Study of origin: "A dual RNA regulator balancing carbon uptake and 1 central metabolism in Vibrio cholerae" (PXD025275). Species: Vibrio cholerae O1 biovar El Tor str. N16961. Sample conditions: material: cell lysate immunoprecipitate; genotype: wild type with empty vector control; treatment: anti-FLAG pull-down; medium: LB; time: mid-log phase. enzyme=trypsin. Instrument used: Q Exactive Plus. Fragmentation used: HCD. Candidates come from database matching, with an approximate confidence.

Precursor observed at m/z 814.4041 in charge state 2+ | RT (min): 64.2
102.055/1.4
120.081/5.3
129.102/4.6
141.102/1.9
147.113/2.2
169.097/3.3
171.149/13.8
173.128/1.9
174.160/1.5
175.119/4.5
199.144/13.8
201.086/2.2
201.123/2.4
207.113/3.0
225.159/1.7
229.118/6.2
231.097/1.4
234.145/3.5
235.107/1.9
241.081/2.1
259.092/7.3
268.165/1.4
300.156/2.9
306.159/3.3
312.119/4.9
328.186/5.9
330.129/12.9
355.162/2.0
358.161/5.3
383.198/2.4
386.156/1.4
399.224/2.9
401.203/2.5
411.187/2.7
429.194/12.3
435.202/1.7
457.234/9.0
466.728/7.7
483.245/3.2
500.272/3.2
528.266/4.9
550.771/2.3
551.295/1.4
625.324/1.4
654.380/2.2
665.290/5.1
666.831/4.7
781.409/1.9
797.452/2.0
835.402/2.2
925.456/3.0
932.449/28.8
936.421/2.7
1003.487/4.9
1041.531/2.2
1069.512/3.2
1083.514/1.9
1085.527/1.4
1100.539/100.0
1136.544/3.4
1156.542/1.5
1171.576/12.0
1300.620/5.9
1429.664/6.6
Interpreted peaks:
| m/z | ion |
|---|---|
| 175.119 | y1+ |
| 306.159 | y2+ |
| 435.202 | y3+ |
| 665.290 | y5+ |
| 835.402 | y7+ |
| 932.449 | y8+ |
| 466.728 | y8++ |
| 1003.487 | y9+ |
| 1100.539 | y10+ |
| 550.771 | y10++ |
| 1171.576 | y11+ |
| 1300.620 | y12+ |
| 1429.664 | y13+ |
| 199.144 | b2+ |
| 328.186 | b3+ |
| 528.266 | b5+ |
| 625.324 | b6+ |
| 1083.514 | y10-NH3+ |
| 171.149 | a2+ |
| 500.272 | a5+ |
| 141.102 | internal AP-CO |
| 169.097 | internal AP |
| 201.086 | internal EA |
| 201.123 | internal VE-CO |
| 229.118 | internal VE |
| 231.097 | internal TE |
| 241.081 | internal EE-H2O |
| 259.092 | internal EE |
| 268.165 | internal PGI |
| 312.119 | internal EEA-H2O |
| 330.129 | internal EEA |
| 358.161 | internal VEE |
| 401.203 | internal GITE |
| 429.194 | internal VEEA |
| 102.055 | Imm-E |
Top hit: VVEEAPAPGITEEMR
Reliability: 99%
Not ruled out: none in contention
Elemental formula: C69H114N18O25S
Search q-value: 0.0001
Protein: Biotin carboxylase (VC_0295, Q9KV62)
Taxon: Vibrio cholerae
Order not fixed by the main ion series: G9-I10, T11-E12